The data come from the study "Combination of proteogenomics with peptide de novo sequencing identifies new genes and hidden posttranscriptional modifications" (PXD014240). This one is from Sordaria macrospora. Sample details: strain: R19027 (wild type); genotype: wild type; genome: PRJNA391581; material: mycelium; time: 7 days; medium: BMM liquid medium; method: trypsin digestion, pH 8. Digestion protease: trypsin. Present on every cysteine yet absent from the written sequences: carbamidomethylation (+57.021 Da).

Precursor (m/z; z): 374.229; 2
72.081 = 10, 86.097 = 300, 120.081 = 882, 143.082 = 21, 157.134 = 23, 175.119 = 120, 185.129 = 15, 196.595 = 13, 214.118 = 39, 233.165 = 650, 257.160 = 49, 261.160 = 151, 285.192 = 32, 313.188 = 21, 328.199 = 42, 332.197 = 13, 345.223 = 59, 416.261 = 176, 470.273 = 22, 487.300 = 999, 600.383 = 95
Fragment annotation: imm V (72.081); imm L/I (86.097); imm F (120.081); int AA (143.082); int LA-CO (157.134); y1 (175.119); int LA (185.129); int AAA (214.118); a2 (233.165); y2-NH3 (257.160); b2 (261.160); int AAAV (313.188); y3-NH3 (328.199); b3 (332.197); y3 (345.223); y4 (416.261); y5-NH3 (470.273); y5 (487.300); y6 (600.383)
Plausible peptides:
#1 FLAAAVR	0.99
PTMs: none
Formula: C35H58N10O8
Cleavages seen: 5 of 6
Precursor neutral mass: 746.443 Da
Residues the ladder does not order: A5-V6